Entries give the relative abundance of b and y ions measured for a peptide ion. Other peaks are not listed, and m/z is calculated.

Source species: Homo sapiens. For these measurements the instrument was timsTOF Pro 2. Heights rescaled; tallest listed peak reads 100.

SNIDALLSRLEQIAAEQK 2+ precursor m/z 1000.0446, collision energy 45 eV
275.171 42 y2
404.214 45 y3
475.251 91 y4
501.230 67 b5
546.288 100 y5
614.314 27 b6
659.372 64 y6
727.398 100 b7
787.431 66 y7
814.430 32 b8
916.473 33 y8
970.532 73 b9
1029.557 42 y9
1212.658 60 b11
1272.691 28 y11
1340.717 28 b12
1385.775 11 y12
1453.801 11 b13
1498.859 36 y13
1524.838 68 b14
1595.875 58 b15

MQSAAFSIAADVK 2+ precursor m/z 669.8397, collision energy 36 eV
246.181 92 y2
260.106 95 b2
361.208 71 y3
432.245 15 y4
489.213 14 b5
503.282 52 y5
616.366 34 y6
703.398 28 y7
850.467 13 y8
921.504 47 y9
992.541 47 y10
1079.573 16 y11
1207.632 100 y12

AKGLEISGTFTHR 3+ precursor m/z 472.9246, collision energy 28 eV
413.226 100 y3
499.287 79 b5
560.294 36 y4
718.363 36 y6
805.395 36 y7

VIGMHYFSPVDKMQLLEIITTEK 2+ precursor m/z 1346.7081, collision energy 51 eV
377.203 22 y3
591.335 100 y5
848.412 21 b7
1246.593 40 b11
1446.824 97 y12

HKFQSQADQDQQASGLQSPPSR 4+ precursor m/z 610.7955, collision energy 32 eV
359.204 53 y3
543.289 90 y5
657.297 75 b11(2+)
827.416 43 b7
841.453 49 y8
942.443 20 b8
1313.587 100 b11

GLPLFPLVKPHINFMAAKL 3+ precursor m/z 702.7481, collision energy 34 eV
268.166 36 b3
331.234 36 y3
381.250 86 b4
528.318 20 b5
533.312 42 y5
635.360 62 y11(2+)
680.380 32 y6
741.437 18 y13(2+)
789.963 80 y14(2+)
794.423 70 y7
863.497 85 y15(2+)
907.507 100 y8
920.039 18 y16(2+)
968.566 15 y17(2+)
1141.619 62 y10
1269.714 48 y11

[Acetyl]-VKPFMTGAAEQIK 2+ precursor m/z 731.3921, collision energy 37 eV
260.197 89 y2
388.255 15 y3
517.298 33 y4
588.335 74 y5
645.343 24 b5
716.394 29 y7
817.441 100 y8
948.482 12 y9
1095.550 26 y10
1192.603 68 y11

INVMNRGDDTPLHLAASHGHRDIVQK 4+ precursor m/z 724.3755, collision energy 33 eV
558.759 92 b10(2+)
588.815 11 y10(2+)
624.334 52 y11(2+)
659.852 74 y12(2+)
716.394 11 y13(2+)
732.357 54 b13(2+)
784.924 18 y14(2+)
785.409 100 b7
900.436 76 b8
1015.463 11 b9
1116.510 11 b10
1326.647 28 b12
1463.706 33 b13